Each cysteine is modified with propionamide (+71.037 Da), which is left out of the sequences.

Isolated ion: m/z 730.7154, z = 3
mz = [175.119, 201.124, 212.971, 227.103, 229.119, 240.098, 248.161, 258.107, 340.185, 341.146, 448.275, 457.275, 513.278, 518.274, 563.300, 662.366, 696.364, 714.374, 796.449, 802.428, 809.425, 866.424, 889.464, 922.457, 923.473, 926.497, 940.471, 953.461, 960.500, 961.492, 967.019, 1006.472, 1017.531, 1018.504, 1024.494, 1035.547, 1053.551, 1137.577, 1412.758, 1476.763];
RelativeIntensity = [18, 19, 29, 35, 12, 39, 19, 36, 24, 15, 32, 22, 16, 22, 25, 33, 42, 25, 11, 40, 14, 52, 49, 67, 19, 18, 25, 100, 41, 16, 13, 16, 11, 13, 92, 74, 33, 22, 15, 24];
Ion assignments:
ion	m/z
y2 +TK	248.161
y4 +SL	448.275
y5 +D	563.300
y6 +V	662.366
y8 +GM(ox)	866.424
y9 +S	953.461
y10 +A	1024.494
y11 +L	1137.577
y14 +PEL	1476.763
y19++	967.019
b2 +EQ	258.107
b7	714.374
b9 +PE	940.471
b10 +L	1053.551
y8-CH4SO	802.428
y9-CH4SO	889.464
y10-CH4SO	960.500
y10-H2O	1006.472
y14-CH4SO	1412.758
b2-H2O	240.098
b3-H2O	341.146
b7-H2O	696.364
b9-H2O	922.457
b10-H2O	1035.547
b10-H2O++	518.274
SL internal	201.124
PE internal	227.103
IPE internal	340.185
Plausible peptides:
  EQTGGKIPELLASGM(ox)VDSLTK (0.99)
Mods: oxidation on M15; Calculated monoisotopic mass: 2189.1249 Da; Intensity explained: 84%; Bond coverage: 11 of 20; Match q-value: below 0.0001; Source protein: Leukocyte elastase inhibitor (SERPINB1, Q1JPB0); Position in protein: 137-157; Species: Bos taurus; Precursor neutral mass: 2189.124 Da; Residues whose order the peaks leave open: E1-Q2, T3-I7, P8-E9, G14-M15, S18-L19, T20-K21

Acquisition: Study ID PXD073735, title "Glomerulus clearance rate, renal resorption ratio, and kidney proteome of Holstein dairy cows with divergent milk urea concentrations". Material from Bos taurus was analysed. Recorded for this sample: strain: German Holstein; material: kidney cortex and medulla; medium: total mixed ration, 15% crude protein. Protease: trypsin. Measured on Q Exactive HF.